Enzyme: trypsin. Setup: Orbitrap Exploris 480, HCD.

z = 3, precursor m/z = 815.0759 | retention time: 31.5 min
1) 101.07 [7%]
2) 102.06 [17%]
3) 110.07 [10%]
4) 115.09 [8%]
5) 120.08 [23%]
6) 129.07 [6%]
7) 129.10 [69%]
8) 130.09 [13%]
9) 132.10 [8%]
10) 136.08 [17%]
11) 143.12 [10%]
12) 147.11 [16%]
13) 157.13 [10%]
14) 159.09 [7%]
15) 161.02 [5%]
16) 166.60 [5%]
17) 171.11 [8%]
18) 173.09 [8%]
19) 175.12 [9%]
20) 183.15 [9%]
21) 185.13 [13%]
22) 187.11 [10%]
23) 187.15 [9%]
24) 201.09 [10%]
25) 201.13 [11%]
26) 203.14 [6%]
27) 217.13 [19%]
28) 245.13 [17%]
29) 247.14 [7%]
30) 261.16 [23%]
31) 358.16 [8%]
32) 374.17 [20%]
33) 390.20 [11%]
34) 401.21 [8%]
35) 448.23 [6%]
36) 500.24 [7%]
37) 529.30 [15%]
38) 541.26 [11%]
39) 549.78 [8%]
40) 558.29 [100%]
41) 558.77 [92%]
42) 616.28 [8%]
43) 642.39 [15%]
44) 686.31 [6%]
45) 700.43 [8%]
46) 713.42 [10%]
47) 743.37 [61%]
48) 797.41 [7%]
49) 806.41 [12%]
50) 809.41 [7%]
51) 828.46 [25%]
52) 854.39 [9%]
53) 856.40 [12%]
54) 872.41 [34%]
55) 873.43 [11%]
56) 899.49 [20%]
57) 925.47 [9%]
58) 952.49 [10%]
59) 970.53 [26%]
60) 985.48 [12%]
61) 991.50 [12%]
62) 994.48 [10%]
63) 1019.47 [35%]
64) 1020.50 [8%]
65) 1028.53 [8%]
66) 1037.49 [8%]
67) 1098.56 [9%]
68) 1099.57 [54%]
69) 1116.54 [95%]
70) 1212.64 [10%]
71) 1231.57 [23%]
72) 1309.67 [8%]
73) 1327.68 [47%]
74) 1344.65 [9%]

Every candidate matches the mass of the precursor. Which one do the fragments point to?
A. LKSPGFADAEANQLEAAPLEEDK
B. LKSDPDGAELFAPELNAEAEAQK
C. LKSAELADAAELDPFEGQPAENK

LKSAELADAAELDPFEGQPAENK, option C.

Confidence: 0.99
Peak identities: y5 (558.29), y10 (1116.54), y10^2 (558.77), y1-18 (129.10), y7 (743.37), b11 (1099.57), b13 (1327.68), y9 (1019.47), y8 (872.41), b10 (970.53), b8 (828.46), y2 (261.16), imm F (120.08), y11 (1231.57), b9 (899.49), int PFE (374.17), imm E (102.06), y1 (147.11), b5 (529.30), b6 (642.39), int LA (185.13), y1-17 (130.09), y5-17 (541.26), y3 (390.20), int LA-28 (157.13), b12 (1212.64), b7 (713.42), int AE (201.09), y12 (1344.65), y8-18 (854.39), int AE-28 (173.09), int ELD (358.16), b13-18 (1309.67), y11^2 (616.28), p-17^3 (809.41), imm Q (101.07)